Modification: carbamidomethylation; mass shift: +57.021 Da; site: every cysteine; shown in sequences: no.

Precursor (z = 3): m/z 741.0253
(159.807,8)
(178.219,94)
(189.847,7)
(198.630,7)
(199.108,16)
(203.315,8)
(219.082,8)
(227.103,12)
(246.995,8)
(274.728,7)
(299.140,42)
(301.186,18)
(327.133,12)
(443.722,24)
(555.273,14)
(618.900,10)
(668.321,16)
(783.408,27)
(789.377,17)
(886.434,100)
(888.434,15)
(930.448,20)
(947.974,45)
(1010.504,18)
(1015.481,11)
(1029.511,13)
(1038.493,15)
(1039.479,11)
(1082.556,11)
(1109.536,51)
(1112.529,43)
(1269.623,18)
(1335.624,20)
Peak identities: y3 301.186; y7 789.377; y8 886.434; y8^2+ 443.722; y9 1015.481; y10 1112.529; y16^2+ 947.974; y17^2+ 1029.511; b2 327.133; b7 1038.493; b8 1109.536; b8^2+ 555.273; b10 1335.624; b10^2+ 668.321; a2 299.140; a7 1010.504; internal PE-28 199.108; internal PE 227.103
Proposed sequence: YYSRPK(gg)EAPEPMELDGPK
Estimated probability: 0.90
PTMs: a diglycine remnant of ubiquitin on K6
Theoretical neutral mass: 2220.0521 Da
Precursor error: +0.9 ppm
Explained intensity: 65%
Backbone bonds with an ion: 8 of 17
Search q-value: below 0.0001
Protein match: Signal transducer and activator of transcription 1-alpha/beta (STAT1, P42224)
Protein's organism: Homo sapiens
Order taken from the database: S3-E7, M12-D15, G16-K18

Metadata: The biological material was derived from Homo sapiens. The sample: strain: HEK293T; material: cells; genotype: mysterin RING finger mutant (H4014N) overexpression; extract: K-ε-GG ubiquitin remnant peptide enrichment. The proteins had been digested by trypsin. For these measurements the instrument was Orbitrap Fusion Lumos and fragmentation was done by HCD.